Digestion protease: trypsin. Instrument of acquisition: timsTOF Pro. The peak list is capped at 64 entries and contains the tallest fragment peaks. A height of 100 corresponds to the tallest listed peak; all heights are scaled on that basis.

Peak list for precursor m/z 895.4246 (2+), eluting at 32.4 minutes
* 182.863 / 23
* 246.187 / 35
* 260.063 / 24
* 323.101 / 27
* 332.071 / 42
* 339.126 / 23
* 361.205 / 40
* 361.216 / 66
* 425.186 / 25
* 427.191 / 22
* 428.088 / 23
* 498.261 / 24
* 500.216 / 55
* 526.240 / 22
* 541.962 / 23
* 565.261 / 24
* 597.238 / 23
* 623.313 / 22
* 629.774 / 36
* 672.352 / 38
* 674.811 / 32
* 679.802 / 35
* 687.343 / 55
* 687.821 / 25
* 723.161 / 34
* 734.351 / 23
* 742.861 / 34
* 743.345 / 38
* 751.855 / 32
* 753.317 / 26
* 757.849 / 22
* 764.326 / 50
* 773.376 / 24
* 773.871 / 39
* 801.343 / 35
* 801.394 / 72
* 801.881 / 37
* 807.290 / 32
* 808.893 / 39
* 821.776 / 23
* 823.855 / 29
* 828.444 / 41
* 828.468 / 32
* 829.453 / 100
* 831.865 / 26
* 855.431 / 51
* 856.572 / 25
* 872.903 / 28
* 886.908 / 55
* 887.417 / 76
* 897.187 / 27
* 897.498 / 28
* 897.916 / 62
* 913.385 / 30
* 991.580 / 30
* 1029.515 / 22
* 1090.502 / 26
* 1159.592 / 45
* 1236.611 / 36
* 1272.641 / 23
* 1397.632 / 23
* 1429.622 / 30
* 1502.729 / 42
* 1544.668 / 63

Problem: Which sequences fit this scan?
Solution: GMVETNSQDRPVDDVK (confidence 99%)

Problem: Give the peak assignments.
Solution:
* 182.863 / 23 unknown
* 246.187 / 35 unknown
* 260.063 / 24 unknown
* 323.101 / 27 unknown
* 332.071 / 42 unknown
* 339.126 / 23 unknown
* 361.205 / 40 y(3)
* 361.216 / 66 unknown
* 425.186 / 25 unknown
* 427.191 / 22 unknown
* 428.088 / 23 unknown
* 498.261 / 24 unknown
* 500.216 / 55 b(5)-H2O
* 526.240 / 22 unknown
* 541.962 / 23 unknown
* 565.261 / 24 unknown
* 597.238 / 23 unknown
* 623.313 / 22 unknown
* 629.774 / 36 unknown
* 672.352 / 38 y(6)
* 674.811 / 32 unknown
* 679.802 / 35 unknown
* 687.343 / 55 y(12)^2
* 687.821 / 25 unknown
* 723.161 / 34 unknown
* 734.351 / 23 unknown
* 742.861 / 34 y(13)-H2O^2
* 743.345 / 38 y(13)-NH3^2
* 751.855 / 32 y(13)^2
* 753.317 / 26 unknown
* 757.849 / 22 unknown
* 764.326 / 50 b(14)-NH3^2
* 773.376 / 24 unknown
* 773.871 / 39 unknown
* 801.343 / 35 unknown
* 801.394 / 72 y(14)^2
* 801.881 / 37 unknown
* 807.290 / 32 unknown
* 808.893 / 39 unknown
* 821.776 / 23 unknown
* 823.855 / 29 unknown
* 828.444 / 41 unknown
* 828.468 / 32 y(7)
* 829.453 / 100 unknown
* 831.865 / 26 unknown
* 855.431 / 51 unknown
* 856.572 / 25 unknown
* 872.903 / 28 unknown
* 886.908 / 55 parent-NH3^2
* 887.417 / 76 parent-NH3^2 M+1
* 897.187 / 27 unknown
* 897.498 / 28 unknown
* 897.916 / 62 unknown
* 913.385 / 30 unknown
* 991.580 / 30 unknown
* 1029.515 / 22 unknown
* 1090.502 / 26 unknown
* 1159.592 / 45 unknown
* 1236.611 / 36 unknown
* 1272.641 / 23 y(11)
* 1397.632 / 23 unknown
* 1429.622 / 30 b(13)
* 1502.729 / 42 y(13)
* 1544.668 / 63 b(14)

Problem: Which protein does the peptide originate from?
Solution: Peptidyl-prolyl cis-trans isomerase-like 1 (PPIL1, Q9Y3C6), residues 143 to 158.

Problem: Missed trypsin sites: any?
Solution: No, none.

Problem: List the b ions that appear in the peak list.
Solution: b13 and b14.